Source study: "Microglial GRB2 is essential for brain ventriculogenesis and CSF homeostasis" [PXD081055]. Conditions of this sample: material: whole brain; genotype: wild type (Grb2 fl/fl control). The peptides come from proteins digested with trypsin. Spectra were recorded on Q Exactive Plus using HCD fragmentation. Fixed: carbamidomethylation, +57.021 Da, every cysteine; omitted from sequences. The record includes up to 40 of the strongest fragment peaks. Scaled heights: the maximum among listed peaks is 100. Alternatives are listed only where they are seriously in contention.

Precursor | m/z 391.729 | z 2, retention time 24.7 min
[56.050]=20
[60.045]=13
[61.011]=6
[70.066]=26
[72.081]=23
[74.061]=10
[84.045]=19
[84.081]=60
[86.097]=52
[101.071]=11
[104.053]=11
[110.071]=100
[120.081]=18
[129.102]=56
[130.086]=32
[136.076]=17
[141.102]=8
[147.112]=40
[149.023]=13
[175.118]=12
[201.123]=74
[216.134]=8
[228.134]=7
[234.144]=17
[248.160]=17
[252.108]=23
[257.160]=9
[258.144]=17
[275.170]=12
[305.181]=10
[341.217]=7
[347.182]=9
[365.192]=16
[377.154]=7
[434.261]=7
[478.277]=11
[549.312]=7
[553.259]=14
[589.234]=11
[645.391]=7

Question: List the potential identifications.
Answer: HNLLASK (confidence 99%)

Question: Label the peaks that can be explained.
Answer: 147.112: y1 +K, 234.144: y2 +S, 305.181: y3 +A, 645.391: y6 +NLL, 252.108: b2 +HN, 365.192: b3 +L, 478.277: b4 +L, 549.312: b5 +A, 129.102: y1-H2O, 130.086: y1-NH3, 216.134: y2-H2O, 201.123: y4-NH3^2, 347.182: b3-H2O, 228.134: internal-NL, 341.217: internal-NLL, 60.045: S immonium, 84.081: K-NH3 immonium, 86.097: L/I immonium, 110.071: H immonium